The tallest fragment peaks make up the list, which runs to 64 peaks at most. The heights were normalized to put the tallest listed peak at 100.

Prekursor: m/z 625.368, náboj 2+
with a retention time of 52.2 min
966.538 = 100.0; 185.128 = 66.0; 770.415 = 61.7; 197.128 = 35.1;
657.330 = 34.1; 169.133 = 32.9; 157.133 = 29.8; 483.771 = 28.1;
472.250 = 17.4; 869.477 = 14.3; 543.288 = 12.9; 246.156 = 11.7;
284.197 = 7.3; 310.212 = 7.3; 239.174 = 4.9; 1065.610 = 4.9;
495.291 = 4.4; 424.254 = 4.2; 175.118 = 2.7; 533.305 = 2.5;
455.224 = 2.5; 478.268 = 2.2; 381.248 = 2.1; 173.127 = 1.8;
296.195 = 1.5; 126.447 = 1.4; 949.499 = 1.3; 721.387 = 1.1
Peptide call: AIVPVLNAPEAR (confidence 99%)
PTMs: none | Matched intensity: 98% | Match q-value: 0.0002 | Cleavage: one end was not made by the enzyme | Order taken from the database: A1-I2, P9-E10
Assigned peaks: a2 (157.133), internal VP-CO (169.133), y1 (175.118), b2 (185.128), internal VP (197.128), y2 (246.156), b3 (284.197), internal VPV (296.195), internal IVP (310.212), b4 (381.248), internal PVLN (424.254), y4-NH3 (455.224), y4 (472.250), y9++ (483.771), internal PVLNA (495.291), y10++ (533.305), y5 (543.288), y6 (657.330), y7 (770.415), y8 (869.477), y9-NH3 (949.499), y9 (966.538), y10 (1065.610)

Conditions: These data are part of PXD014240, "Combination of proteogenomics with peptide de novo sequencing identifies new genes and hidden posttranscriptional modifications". The sample analysed here came from Sordaria macrospora. Experimental condition: strain: R19027 (wild type); genotype: wild type; genome: PRJNA391581; material: mycelium; time: 7 days; medium: BMM liquid medium; method: trypsin digestion, pH 8. For digestion, trypsin was used.